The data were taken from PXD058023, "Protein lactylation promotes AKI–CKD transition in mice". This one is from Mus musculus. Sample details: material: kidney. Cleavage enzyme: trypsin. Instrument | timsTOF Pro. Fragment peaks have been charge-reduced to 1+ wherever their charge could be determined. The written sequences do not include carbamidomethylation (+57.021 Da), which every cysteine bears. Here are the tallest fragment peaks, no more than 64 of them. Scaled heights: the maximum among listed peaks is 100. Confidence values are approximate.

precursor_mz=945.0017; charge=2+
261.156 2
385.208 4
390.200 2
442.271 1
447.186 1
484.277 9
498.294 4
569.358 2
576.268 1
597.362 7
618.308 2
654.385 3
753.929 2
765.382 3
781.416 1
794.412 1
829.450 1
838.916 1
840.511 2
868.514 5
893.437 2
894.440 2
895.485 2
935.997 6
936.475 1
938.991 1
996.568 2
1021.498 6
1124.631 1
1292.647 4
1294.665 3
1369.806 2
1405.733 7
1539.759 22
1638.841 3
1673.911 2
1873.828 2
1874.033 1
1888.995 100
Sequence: VDLGVLGK(hib)QQFDLENK 90%
PTMs: hydroxyisobutyrylation on K8
Chemical formula: C84H137N21O28
Calculated monoisotopic mass: 1887.9942 Da
Backbone bonds with an ion: 11 of 15
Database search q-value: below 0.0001
From protein: Phosphoglucomutase-1 (Pgm1, Q9D0F9)
Residues: 165-180
Protein's organism: Mus musculus
Measured neutral mass: 1887.989 Da
Fragment matches: 1888.995 [parent], 484.277 [b5], 597.362 [b6], 1405.733 [y11], 1021.498 [y8], 935.997 [parent-H2O++], 868.514 [b8], 1292.647 [y10], 385.208 [b4], 765.382 [y6], 654.385 [b7], 618.308 [y5], 996.568 [b9], 894.440 [y7 isotope], 390.200 [y3], 893.437 [y7], 261.156 [y2], 829.450 [y14-NH3++], 781.416 [y13++], 1124.631 [b10]